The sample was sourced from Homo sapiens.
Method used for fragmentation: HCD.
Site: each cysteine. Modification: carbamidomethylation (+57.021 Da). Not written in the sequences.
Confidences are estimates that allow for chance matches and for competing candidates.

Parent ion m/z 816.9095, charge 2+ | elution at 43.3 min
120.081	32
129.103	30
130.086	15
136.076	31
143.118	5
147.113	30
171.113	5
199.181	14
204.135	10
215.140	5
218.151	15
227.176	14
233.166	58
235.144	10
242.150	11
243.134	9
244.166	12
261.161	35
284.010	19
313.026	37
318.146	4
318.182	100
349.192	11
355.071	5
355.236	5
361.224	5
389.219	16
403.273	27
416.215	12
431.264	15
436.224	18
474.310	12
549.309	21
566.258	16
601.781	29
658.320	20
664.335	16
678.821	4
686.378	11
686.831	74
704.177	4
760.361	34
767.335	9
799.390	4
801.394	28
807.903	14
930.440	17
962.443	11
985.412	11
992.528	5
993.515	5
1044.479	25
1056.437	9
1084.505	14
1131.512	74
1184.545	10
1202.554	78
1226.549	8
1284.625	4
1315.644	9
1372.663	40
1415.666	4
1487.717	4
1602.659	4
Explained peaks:
- 147.113: y1 +K
- 218.151: y2 +A
- 349.192: y3 +M
- 436.224: y4 +S
- 549.309: y5 +L
- 664.335: y6 +D
- 801.394: y7 +H
- 930.440: y8 +E
- 1044.479: y9 +N
- 1131.512: y10 +S
- 566.258: y10(2+)
- 1202.554: y11 +A
- 601.781: y11(2+)
- 1315.644: y12 +L
- 658.320: y12(2+)
- 1372.663: y13 +G
- 686.831: y13(2+)
- 760.361: y14(2+) +F
- 261.161: b2 +LF
- 318.182: b3 +G
- 431.264: b4 +L
- 1084.505: b10
- 1284.625: b12 +LS
- 1415.666: b13 +M
- 129.103: y1-H2O
- 130.086: y1-NH3
- 1184.545: y11-H2O
- 233.166: a2
- 403.273: a4
- 807.903: parent-H2O(2+)
- 143.118: internal-GL-CO
- 171.113: internal-GL
- 242.150: internal-GLA
- 389.219: internal-FGLA
- 120.081: immonium F
Proposed peptide: LFGLASNEHDLSMAK
Estimated probability: 0.99
Formula: C71H113N19O23S; Calculated mass: 1631.7977 Da; Precursor error: +4.1 ppm; Source protein: DCC-interacting protein 13-beta (APPL2, Q8NEU8); Taxon: Homo sapiens; Observed mass: 1631.804 Da